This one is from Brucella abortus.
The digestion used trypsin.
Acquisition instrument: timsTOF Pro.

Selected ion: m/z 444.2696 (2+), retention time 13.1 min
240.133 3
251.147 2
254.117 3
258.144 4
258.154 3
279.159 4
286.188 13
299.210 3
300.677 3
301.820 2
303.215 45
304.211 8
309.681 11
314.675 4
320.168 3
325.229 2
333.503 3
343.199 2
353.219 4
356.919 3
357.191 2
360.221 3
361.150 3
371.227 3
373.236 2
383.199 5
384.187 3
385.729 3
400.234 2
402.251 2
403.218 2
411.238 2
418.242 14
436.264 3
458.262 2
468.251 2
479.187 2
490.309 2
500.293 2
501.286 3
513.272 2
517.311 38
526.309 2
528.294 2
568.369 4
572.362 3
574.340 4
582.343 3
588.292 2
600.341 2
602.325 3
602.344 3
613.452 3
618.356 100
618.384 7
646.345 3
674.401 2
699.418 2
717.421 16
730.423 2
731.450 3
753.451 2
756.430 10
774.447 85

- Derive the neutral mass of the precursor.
  The value is 886.525 Da, the product of (m/z − 1.00728) and 2.

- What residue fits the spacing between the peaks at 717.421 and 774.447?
  The two peaks differ by 57.026; this matches glycine (G), residue mass 57.021.

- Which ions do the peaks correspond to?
  303.215 y2 | 418.242 y3 | 517.311 y4 | 618.356 y5 | 309.681 y5++ | 717.421 y6 | 774.447 y7 | 371.227 b4 | 286.188 y2-NH3 | 400.234 y3-H2O | 600.341 y5-H2O | 300.677 y5-H2O++ | 699.418 y6-H2O | 756.430 y7-H2O | 353.219 b4-H2O | 240.133 internal-GVT-H2O | 258.144 internal-GVT | 343.199 internal-VDK

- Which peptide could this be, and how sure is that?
  LGVTVDKR
P(correct): 99%

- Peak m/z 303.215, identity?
  m/z 303.215 represents y2, namely the last 2 residues (KR), charge 1+.